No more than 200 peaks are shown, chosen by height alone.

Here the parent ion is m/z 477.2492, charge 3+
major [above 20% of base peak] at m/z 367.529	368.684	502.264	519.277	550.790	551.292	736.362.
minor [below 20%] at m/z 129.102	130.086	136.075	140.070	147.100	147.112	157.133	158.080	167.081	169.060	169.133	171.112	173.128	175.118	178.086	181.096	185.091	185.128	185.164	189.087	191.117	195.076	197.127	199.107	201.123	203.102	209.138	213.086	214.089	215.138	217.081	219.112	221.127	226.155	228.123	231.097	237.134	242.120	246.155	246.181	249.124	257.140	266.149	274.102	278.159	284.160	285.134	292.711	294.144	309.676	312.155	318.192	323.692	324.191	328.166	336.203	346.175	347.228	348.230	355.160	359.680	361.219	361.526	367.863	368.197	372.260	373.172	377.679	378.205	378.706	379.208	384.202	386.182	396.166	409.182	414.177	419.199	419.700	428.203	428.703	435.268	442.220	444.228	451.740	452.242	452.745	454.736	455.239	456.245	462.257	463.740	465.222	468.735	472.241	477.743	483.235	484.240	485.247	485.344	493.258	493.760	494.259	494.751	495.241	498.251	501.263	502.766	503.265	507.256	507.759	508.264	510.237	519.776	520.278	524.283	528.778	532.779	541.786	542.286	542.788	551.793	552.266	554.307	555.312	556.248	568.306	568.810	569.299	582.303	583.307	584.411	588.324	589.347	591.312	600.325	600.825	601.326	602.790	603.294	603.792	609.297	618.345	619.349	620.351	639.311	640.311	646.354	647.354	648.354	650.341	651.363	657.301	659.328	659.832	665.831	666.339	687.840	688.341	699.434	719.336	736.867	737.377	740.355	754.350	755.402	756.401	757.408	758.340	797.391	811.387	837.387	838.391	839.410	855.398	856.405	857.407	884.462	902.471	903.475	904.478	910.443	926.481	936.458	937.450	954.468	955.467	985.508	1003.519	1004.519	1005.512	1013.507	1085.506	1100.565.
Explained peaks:
- y1-H2O+, 129.102
- y1-NH3+, 130.086
- y1+, 147.112
- int. VP-CO, 169.133
- int. PT-CO, 171.112
- int. TV-CO, 173.128
- int. PT-H2O, 181.096
- int. DT-CO, 189.087
- int. VP, 197.127
- int. PT, 199.107
- int. TV, 201.123
- a2+, 203.102
- int. HV-CO, 209.138
- b2-H2O+, 213.086
- b2-H2O+ isotope, 214.089
- int. DT, 217.081
- int. TF-CO, 221.127
- b2+, 231.097
- int. HV, 237.134
- y2+, 246.181
- int. TF, 249.124
- int. FH-CO, 257.140
- int. GDT, 274.102
- int. FH, 285.134
- y6++, 309.676
- b3-H2O+, 312.155
- int. PTF-H2O, 328.166
- int. PTF, 346.175
- y3+, 347.228
- y3+ isotope, 348.230
- y10+++, 367.529
- y10+++ isotope, 367.863
- y10+++ 2nd isotope, 368.197
- int. VGDT, 373.172
- y7++, 378.205
- y7++ isotope, 378.706
- y7++ 2nd isotope, 379.208
- int. FHV, 384.202
- int. TFH, 386.182
- int. HVGD, 409.182
- y8++, 451.740
- y8++ isotope, 452.242
- y8++ 2nd isotope, 452.745
- y4+, 462.257
- int. PTFH, 483.235
- int. PTFH isotope, 484.240
- int. TFHV, 485.247
- y9-H2O++, 493.258
- y9-H2O++ isotope, 493.760
- y9-H2O++ 2nd isotope, 494.259
- y5-H2O+, 501.263
- y9++, 502.264
- y9++ isotope, 502.766
- y9++ 2nd isotope, 503.265
- y5+, 519.277
- y5+ isotope, 520.278
- y10-H2O++, 541.786
- y10-H2O++ isotope, 542.286
- y10-H2O++ 2nd isotope, 542.788
- y10++, 550.790
- y10++ isotope, 551.292
- y10++ 2nd isotope, 551.793
- int. PTFHV, 582.303
- int. PTFHV isotope, 583.307
- y11-H2O++, 591.312
- y11++, 600.325
- y11++ isotope, 600.825
- y11++ 2nd isotope, 601.326
- y6+, 618.345
- y6+ isotope, 619.349
- y6+ 2nd isotope, 620.351
- y7+, 755.402
- y7+ isotope, 756.401
- y7+ 2nd isotope, 757.408
- y8-H2O+, 884.462
- y8+, 902.471
- y8+ isotope, 903.475
- y8+ 2nd isotope, 904.478
- y9-H2O+, 985.508
- y9+, 1003.519
- y9+ isotope, 1004.519
- y10+, 1100.565
Rank 1: ETVPTFHVGDTVK
Estimated probability: 0.99
PTMs: none
Molecular formula: C64H100N16O21
Precursor mass error: +0.6 ppm
Share of listed intensity explained: 64%
Backbone bonds with an ion: 11 of 12
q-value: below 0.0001
From protein: Large ribosomal subunit protein bL19 (rplS, A0ABV1DG96)
Protein's organism: Enterocloster hominis
Neutral mass: 1428.726 Da
Probable second peptide in the scan: AFPDYSVR (2+, m/z 477.74): y1+ 175.118, b2+ 219.112, y3+ 361.219, y4+ 524.283, y5+ 639.311, y6+ 736.362

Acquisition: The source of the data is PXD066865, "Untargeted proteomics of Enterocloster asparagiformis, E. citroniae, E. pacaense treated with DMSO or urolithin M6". Experimental condition: material: cell lysate; treatment: vehicle (DMSO); time: 4 h. Enzymatic digestion was performed using trypsin. Measured on Orbitrap Fusion.